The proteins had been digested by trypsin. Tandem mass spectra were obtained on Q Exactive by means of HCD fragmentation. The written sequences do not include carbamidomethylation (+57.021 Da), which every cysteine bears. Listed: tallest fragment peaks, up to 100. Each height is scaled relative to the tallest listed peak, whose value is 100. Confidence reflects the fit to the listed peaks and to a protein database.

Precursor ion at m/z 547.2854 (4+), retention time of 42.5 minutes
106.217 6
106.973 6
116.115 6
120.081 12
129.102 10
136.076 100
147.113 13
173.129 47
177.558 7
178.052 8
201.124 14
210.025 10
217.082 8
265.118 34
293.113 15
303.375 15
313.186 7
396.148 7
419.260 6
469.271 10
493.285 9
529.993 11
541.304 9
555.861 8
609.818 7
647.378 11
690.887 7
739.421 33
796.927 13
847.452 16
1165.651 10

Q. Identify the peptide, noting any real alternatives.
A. {"YESLTDPSKLDSGKELYIK": 0.99}

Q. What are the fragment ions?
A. {"129.102": "y1-H2O", "136.076": "imm(Y)", "147.113": "y1", "173.129": "int SL-CO", "201.124": "int SL", "217.082": "int ES", "265.118": "a2", "293.113": "b2", "313.186": "y8+++", "469.271": "y8++", "493.285": "y13+++", "647.378": "y11++", "690.887": "y12++", "739.421": "y13++", "796.927": "y14++", "847.452": "y15++", "1165.651": "y10"}